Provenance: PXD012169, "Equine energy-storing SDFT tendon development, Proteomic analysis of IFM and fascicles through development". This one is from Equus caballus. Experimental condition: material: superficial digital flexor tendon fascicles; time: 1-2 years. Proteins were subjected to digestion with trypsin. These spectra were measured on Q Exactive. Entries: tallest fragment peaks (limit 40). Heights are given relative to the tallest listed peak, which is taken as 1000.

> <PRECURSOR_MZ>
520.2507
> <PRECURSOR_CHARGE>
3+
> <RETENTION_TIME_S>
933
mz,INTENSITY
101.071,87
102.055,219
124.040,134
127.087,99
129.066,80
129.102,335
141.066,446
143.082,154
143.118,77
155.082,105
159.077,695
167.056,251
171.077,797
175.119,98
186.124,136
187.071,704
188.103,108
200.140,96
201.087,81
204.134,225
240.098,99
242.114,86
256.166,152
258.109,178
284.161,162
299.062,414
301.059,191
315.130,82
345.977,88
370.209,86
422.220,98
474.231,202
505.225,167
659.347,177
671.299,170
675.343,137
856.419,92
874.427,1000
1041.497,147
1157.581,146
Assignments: y_2+ = 204.134; y_5+ = 505.225; y_9+ = 874.427; y_12+ = 1157.581; b_2+ = 187.071; b_3+ = 258.109; b_4+ = 315.130; y_1-H2O+ = 129.102; y_2-H2O+ = 186.124; y_9-H2O+ = 856.419; b_3-H2O+ = 240.098; a_2+ = 159.077; P[Oxidation]GA internal = 242.114; P[Oxidation]GI internal = 284.161; P[Oxidation]GAK internal = 370.209; immonium E = 102.055
Sequences that fit:
  GEAGSP[Oxidation]GIP[Oxidation]GAKGEDGK	low, 40%
Neutral mass: 1557.730 Da